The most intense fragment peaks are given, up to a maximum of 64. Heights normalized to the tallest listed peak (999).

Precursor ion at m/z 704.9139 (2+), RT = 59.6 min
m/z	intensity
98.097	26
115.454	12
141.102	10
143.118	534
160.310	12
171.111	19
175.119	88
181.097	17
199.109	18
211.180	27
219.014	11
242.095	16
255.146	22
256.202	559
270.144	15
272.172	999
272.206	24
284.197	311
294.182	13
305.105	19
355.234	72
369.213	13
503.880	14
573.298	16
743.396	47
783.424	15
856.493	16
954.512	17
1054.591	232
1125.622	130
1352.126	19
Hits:
1) [Carbamidomethyl]-LLAPTIGISVDPR (0.85)
PTMs: carbamidomethylation on the N-terminus
Calculated mass: 1407.8086 Da
Mass error: +3.3 ppm
Species: Sordaria macrospora
Precursor neutral mass: 1407.813 Da
Order not fixed by the main ion series: P4-T5, G7-I8, S9-D11
Peak labels: 272.172 is y2, 256.202 is a2, 143.118 is a1, 284.197 is b2, 1054.591 is y10, 1125.622 is y11, 175.119 is y1, 355.234 is b3, 743.396 is y7, 255.146 is y2-NH3, 171.111 is b1, 199.109 is PT internal, 181.097 is PT-H2O internal, 856.493 is y8, 573.298 is y5, 270.144 is APT internal, 369.213 is PTIG internal

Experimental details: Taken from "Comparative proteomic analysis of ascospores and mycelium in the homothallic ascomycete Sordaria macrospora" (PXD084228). Species: Sordaria macrospora. Cleavage enzyme: trypsin. Spectra were acquired by HCD fragmentation; the instrument was Q Exactive HF.